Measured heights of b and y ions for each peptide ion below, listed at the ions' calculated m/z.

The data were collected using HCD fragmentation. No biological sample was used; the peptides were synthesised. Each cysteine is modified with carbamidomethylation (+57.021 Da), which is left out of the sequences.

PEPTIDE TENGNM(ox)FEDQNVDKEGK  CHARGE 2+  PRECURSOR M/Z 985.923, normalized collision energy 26
204.134	30	y2
231.098	4	b2
333.177	23	y3
461.272	32	y4
516.205	6	b5
576.299	32	y5
663.240	5	b6
675.367	5	y6
785.346	6	y13++
789.410	17	y7
813.857	25	y14++
870.878	100	y15++
884.360	12	b15++
917.469	39	y8
935.400	5	y16++
1032.496	25	y9
1054.378	31	b9
1161.538	17	y10
1308.607	18	y11
1395.548	13	b12
1510.575	12	b13

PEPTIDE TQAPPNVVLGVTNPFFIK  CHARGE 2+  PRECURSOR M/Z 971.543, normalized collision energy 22
230.114	5	b2
260.197	1	y2
301.151	7	b3
651.386	3	y5
708.367	6	b7
765.429	2	y6
807.436	4	b8
821.472	100	y15++
856.990	22	y16++
866.477	4	y7
920.520	3	b9
965.545	1	y8
1022.567	8	y9
1076.610	2	b11
1135.651	7	y10
1234.719	7	y11
1333.788	1	y12
1544.884	3	y14
1641.936	5	y15
1712.973	2	y16

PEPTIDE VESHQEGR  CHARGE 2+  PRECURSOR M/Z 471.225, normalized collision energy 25
175.119	7	y1
229.118	27	b2
232.140	13	y2
313.654	20	y5++
357.170	100	y6++
361.183	7	y3
421.691	40	y7++
453.209	20	b4
489.242	20	y4
581.268	7	b5
626.300	13	y5
710.310	13	b6
713.333	60	y6
842.375	7	y7

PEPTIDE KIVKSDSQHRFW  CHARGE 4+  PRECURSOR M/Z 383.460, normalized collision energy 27
205.097	39	y1
242.186	6	b2
323.166	19	y4++
341.255	11	b3
352.166	22	y2
354.830	8	y8+++
393.891	11	b10+++
397.528	8	y9+++
430.551	36	y10+++
430.712	39	y6++
442.914	6	b11+++
468.246	78	y11+++
469.350	6	b4
488.225	39	y7++
508.267	39	y3
531.741	100	y8++
595.789	92	y9++
645.326	61	y4
860.416	6	y6
1062.475	6	y8

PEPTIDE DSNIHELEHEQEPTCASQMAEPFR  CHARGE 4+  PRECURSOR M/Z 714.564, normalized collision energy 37
175.119	26	y1
203.066	3	b2
210.124	4	y3++
317.109	18	b3
322.187	5	y2
419.240	92	y3
430.193	8	b4
487.880	2	b12+++
538.244	6	b9++
548.283	34	y4
553.913	4	b14+++
567.252	15	b5
602.765	14	b10++
619.320	94	y5
666.794	28	b11++
696.295	19	b6
731.316	100	b12++
750.360	79	y6
779.842	13	b13++
809.379	11	b7
830.366	11	b14++
878.419	26	y7
910.381	4	b15++
938.421	14	b8
945.900	5	b16++
965.451	16	y8
1036.488	5	y9
1075.480	9	b9
1204.523	11	b10
1332.582	7	b11
1461.624	20	b12

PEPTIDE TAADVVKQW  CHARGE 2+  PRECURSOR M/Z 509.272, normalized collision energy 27
173.092	100	b2
205.097	14	y1
244.129	20	b3
330.197	2	y5++
333.156	15	y2
359.156	21	b4
423.229	3	y7++
458.225	15	b5
458.748	1	y8++
461.251	36	y3
557.293	6	b6
560.319	44	y4
659.388	22	y5
685.388	3	b7
774.414	39	y6
813.446	16	b8
845.452	79	y7
916.489	7	y8

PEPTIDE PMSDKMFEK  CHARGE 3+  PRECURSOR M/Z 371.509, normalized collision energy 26
147.113	75	y1
212.116	2	y3++
229.101	34	b2
276.155	31	y2
277.636	8	y4++
280.131	2	b5++
316.133	16	b3
341.683	18	y5++
345.651	9	b6++
399.197	11	y6++
419.185	5	b7++
423.224	100	y3
431.159	44	b4
442.713	88	y7++
483.707	5	b8++
508.233	92	y8++
554.264	76	y4
559.254	27	b5
682.359	22	y5
690.295	2	b6
797.386	24	y6
884.418	58	y7